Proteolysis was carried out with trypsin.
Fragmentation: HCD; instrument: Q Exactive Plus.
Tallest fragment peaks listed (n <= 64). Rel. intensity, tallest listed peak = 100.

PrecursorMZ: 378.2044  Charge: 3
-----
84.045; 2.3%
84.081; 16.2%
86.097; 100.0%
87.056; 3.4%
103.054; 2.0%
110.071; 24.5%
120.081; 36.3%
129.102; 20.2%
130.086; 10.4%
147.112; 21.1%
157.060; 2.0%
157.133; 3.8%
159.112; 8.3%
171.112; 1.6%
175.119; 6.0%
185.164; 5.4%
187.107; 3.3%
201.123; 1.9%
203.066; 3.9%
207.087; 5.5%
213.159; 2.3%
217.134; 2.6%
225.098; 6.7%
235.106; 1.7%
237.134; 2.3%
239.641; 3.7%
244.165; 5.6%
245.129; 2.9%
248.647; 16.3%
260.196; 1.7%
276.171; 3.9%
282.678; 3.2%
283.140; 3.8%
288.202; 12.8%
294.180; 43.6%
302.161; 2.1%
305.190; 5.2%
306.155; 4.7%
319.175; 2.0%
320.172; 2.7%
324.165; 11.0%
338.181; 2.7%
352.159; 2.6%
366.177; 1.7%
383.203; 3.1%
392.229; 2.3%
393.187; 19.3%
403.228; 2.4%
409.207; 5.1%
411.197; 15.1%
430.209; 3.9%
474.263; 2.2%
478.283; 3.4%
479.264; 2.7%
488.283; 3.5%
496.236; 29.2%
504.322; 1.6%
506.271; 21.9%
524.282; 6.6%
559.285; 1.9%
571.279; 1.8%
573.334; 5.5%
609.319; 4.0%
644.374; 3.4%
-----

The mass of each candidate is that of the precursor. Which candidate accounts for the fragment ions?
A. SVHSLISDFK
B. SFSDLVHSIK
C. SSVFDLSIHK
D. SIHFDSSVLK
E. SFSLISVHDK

Choose A, SVHSLISDFK. Matched b and y ions: 9 for A, 3 for B, 1 for C, 4 for D and 2 for E.

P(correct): 99%
Ion assignments: 84.081 Imm-K-NH3, 86.097 Imm-L/I, 110.071 Imm-H, 120.081 Imm-F, 129.102 y1-H2O, 130.086 y1-NH3, 147.112 y1, 159.112 a2, 187.107 b2, 201.123 int. SL, 203.066 int. SD, 207.087 int. HS-H2O, 225.098 int. HS, 237.134 int. VH, 276.171 y2-H2O, 294.180 y2, 306.155 b3-H2O, 320.172 int. HSL-H2O, 324.165 b3, 338.181 int. HSL, 383.203 a4, 393.187 b4-H2O, 409.207 y3, 411.197 b4, 496.236 y4, 506.271 b5-H2O, 524.282 b5, 609.319 y5